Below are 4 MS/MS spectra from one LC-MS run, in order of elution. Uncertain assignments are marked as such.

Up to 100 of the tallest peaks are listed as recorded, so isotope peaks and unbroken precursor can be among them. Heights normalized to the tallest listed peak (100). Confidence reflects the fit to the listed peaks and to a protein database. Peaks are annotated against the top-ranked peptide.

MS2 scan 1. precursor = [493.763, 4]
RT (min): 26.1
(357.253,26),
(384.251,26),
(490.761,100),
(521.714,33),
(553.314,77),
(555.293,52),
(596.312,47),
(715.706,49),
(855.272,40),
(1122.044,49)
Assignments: 555.293 (y5), 490.761 (y9++), 596.312 (y11++), 553.314 (b5)
Peptide: LRPGEIDPNPEAKPARPD
Est. probability: 60%
Observed mass: 1971.023 Da

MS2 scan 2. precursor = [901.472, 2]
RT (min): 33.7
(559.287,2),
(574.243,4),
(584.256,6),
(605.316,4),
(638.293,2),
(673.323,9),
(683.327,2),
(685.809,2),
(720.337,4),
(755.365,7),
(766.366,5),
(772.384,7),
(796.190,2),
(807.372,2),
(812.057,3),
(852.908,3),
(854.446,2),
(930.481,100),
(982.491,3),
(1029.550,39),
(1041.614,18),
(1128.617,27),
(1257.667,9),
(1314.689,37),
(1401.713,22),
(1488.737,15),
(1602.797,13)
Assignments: 605.316 (y5), 720.337 (y6), 930.481 (y8), 1029.550 (y9), 1128.617 (y10), 1257.667 (y11), 1314.689 (y12), 1401.713 (y13), 1488.737 (y14), 1602.797 (y15), 673.323 (b7), 772.384 (b8), 755.365 (b8-NH3), 584.256 (internal PLDEE)
Peptide: VVNSSGEVVPLDEESIK with an M+1 precursor
Est. probability: 90%
Monoisotopic mass: 1799.9153 Da; Observed mass: 1800.929 Da (M+1 peak)

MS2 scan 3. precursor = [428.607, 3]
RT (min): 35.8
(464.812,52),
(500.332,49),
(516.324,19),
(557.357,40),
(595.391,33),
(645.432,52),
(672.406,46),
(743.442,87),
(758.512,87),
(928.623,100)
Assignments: 645.432 (y5), 758.512 (y6), 928.623 (y8), 464.812 (y8++), 500.332 (y9++), 557.357 (y10++)
Peptide: AVNAGLLK[Carbamidomethyl]ILSK
Est. probability: 35%
Observed mass: 1282.799 Da

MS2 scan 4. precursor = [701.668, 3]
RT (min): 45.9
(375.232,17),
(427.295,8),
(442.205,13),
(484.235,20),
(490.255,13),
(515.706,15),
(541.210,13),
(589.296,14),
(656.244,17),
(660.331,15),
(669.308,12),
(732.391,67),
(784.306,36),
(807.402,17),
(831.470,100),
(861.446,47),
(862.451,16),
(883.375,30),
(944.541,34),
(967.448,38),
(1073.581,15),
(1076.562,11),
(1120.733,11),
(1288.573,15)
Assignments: 375.232 (y3), 490.255 (y4), 732.391 (y6), 831.470 (y7), 944.541 (y8), 1073.581 (y9), 541.210 (b4), 656.244 (b5), 784.306 (b6), 883.375 (b7)
Peptide: M[Dioxidation]MFVDQVM[Oxidation]ELVELDSLR
Est. probability: 65%
Runners-up: MM[Dioxidation]FVDQVM[Oxidation]ELVELDSLR, probability 20%
Observed mass: 2101.982 Da

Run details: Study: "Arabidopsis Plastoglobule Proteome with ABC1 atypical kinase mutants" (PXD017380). The sample was prepared from Arabidopsis thaliana. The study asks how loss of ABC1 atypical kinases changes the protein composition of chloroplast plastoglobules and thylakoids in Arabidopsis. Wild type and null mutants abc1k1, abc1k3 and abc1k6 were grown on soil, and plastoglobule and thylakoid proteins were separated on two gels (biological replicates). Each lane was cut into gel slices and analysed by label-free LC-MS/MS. Sample conditions: strain: Col-0; time: 2.5 weeks growth; medium: soil, 16 hour photoperiod. The peptides result from digestion with trypsin. These spectra were measured on Q Exactive.